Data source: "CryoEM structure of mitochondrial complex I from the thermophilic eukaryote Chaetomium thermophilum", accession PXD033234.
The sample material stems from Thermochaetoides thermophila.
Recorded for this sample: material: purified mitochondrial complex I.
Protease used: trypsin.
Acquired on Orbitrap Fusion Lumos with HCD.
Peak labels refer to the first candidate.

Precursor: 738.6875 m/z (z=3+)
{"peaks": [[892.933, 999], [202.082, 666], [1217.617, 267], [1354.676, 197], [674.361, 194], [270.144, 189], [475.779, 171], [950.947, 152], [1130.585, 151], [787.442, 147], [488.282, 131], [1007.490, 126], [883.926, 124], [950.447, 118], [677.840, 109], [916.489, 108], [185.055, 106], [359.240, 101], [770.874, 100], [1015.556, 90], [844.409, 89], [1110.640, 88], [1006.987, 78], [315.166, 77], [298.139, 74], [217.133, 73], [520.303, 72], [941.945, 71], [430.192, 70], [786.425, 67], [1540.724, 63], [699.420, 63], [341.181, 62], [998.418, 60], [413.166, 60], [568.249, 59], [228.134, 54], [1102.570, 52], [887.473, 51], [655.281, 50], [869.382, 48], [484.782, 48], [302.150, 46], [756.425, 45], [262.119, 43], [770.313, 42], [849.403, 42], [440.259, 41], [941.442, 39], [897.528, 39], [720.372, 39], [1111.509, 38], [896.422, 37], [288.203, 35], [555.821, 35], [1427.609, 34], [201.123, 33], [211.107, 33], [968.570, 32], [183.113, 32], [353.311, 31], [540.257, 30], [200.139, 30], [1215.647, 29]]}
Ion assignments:
288.203	y2 +LR
359.240	y3 +A
488.282	y4 +E
674.361	y5 +W
787.442	y6 +L
916.489	y7 +E
1015.556	y8 +V
1130.585	y9 +D
1217.617	y10 +S
1354.676	y11 +H
677.840	y11(2+)
1540.724	y13 +GE
770.874	y13(2+)
844.409	y14(2+) +F
892.933	y15(2+) +P
950.447	y16(2+) +D
1006.987	y17(2+) +L
202.082	b2 +SN
315.166	b3 +L
430.192	b4 +D
1427.609	b13
883.926	y15-H2O(2+)
941.442	y16-H2O(2+)
185.055	b2-NH3
298.139	b3-NH3
413.166	b4-NH3
200.139	internal-NL-CO
228.134	internal-NL
302.150	internal-PFG
568.249	internal-PFGEH
655.281	internal-PFGEHS
941.945	y16-H2O(2+) M+1
950.947	y16(2+) M+1
1007.490	y17(2+) M+1
Peptide call: SNLDPFGEHSDVELWEALR 99%
Modified residues: none
Elemental formula: C98H144N26O33
Intensity explained: 74%
Bond coverage: 15 of 18
Organism: Chaetomium thermophilum
Precursor neutral mass: 2213.041 Da
Residues whose order the peaks leave open: S1-N2, G7-E8, L18-R19